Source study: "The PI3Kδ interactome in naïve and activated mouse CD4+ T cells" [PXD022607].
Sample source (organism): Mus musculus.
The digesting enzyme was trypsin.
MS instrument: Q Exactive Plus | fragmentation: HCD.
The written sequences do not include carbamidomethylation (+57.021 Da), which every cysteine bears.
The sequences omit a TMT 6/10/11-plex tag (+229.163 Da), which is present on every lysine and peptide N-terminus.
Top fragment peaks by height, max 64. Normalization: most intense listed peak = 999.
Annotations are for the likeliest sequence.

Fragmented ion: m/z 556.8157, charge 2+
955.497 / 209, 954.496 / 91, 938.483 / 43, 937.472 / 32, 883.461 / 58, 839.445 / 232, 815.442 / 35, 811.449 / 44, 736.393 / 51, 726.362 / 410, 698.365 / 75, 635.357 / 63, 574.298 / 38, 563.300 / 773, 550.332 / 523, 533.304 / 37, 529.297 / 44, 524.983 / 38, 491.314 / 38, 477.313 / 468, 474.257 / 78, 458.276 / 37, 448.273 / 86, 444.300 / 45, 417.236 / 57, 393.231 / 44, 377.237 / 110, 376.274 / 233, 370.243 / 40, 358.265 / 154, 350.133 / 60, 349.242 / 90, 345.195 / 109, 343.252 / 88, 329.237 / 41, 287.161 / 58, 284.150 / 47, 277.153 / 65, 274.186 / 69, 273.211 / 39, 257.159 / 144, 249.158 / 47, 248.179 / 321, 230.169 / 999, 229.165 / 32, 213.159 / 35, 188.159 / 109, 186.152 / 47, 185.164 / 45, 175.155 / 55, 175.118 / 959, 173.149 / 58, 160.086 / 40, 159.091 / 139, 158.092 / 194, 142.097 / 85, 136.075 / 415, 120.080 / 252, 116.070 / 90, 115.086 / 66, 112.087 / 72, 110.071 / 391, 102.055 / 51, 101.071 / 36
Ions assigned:
175.118	y1 +R
274.186	y2 +V
550.332	y4 +YL
736.393	y6 +AD
377.237	b1 +F
448.273	b2 +A
563.300	b3 +D
726.362	b4 +Y
839.445	b5 +L
158.092	y1-NH3
257.159	y2-NH3
370.243	y3-NH3
533.304	y4-NH3
349.242	a1
698.365	a4
811.449	a5
185.164	internal LV-CO
213.159	internal LV
249.158	internal YL-CO
277.153	internal YL
350.133	internal ADY
112.087	immonium R-NH3
120.080	immonium F
136.075	immonium Y
230.169	whole tag
Sequence: FADYLVR - 0.99
PTMs: only the fixed ones
Chemical formula: C50[13C]4H82N11[15N]O13
Explained intensity: 61%
Cleavages seen: 6 of 6
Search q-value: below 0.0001
Measured neutral mass: 1111.617 Da